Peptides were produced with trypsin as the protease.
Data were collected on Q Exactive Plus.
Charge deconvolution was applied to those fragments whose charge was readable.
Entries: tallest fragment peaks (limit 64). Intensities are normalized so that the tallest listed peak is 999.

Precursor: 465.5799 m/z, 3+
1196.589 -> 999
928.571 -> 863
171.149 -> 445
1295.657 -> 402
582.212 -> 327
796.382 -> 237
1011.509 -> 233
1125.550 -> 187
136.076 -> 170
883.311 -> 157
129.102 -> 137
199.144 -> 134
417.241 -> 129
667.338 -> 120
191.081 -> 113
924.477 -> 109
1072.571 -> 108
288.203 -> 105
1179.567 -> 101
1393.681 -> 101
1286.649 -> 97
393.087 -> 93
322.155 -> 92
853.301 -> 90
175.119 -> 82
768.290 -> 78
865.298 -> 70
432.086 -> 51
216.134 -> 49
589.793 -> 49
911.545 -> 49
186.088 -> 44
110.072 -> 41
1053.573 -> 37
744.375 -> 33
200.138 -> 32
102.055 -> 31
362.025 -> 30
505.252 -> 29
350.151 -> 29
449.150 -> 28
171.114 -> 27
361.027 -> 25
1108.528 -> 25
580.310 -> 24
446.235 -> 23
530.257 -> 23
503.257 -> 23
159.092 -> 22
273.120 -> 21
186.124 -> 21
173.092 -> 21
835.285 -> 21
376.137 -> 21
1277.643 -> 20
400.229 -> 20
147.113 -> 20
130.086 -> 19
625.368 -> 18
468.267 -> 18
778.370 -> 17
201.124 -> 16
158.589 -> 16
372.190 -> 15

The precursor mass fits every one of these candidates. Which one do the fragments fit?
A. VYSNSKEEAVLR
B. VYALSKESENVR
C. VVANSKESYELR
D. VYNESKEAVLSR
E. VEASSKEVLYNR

C
Matched ions (b and y): 3 for A, 2 for B, 12 for C, 2 for D and 2 for E.

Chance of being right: 99%
Peak assignments: 175.119 = y_1, 288.203 = y_2, 417.241 = y_3, 580.310 = y_4, 667.338 = y_5, 796.382 = y_6, 924.477 = y_7, 1011.509 = y_8, 1125.550 = y_9, 1196.589 = y_10, 1295.657 = y_11, 199.144 = b_2, 778.370 = y_6-H2O, 1108.528 = y_9-NH3, 1179.567 = y_10-NH3, 589.793 = y_10-H2O²⁺, 1277.643 = y_11-H2O, 171.149 = a_2, 171.114 = internal-VA, 186.088 = internal-AN, 216.134 = internal-SK, 273.120 = internal-ANS, 372.190 = internal-VANS, 102.055 = imm E, 136.076 = imm Y